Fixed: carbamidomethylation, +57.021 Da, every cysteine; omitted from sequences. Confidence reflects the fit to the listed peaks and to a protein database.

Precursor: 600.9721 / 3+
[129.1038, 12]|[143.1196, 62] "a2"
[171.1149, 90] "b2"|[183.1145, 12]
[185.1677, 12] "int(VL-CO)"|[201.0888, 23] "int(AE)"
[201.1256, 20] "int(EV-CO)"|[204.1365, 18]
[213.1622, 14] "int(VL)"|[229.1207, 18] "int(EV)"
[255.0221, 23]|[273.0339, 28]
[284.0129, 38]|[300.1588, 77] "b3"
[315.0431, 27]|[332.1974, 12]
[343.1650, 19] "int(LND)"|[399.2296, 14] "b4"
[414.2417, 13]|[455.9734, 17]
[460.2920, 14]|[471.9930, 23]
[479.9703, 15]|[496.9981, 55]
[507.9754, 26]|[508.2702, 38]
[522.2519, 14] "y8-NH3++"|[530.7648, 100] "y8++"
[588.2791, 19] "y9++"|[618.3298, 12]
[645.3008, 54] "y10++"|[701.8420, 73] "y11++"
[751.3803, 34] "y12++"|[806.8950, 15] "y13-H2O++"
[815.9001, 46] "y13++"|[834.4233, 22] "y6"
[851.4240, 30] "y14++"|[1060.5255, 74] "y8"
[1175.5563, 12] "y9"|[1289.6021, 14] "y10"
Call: VAEVLNDPEN(+0.98)MEKRR (99%)
PTMs: deamidation on N10
Chemical formula: C74H125N23O27S
Matched intensity: 69%
Protein match: Kinesin light chain 1 (KLC1, Q07866)
Protein positions: 506-520
Organism: Homo sapiens

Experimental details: The sample analysed here came from Homo sapiens. The proteins underwent trypsin digestion. For these spectra the fragmentation method was HCD.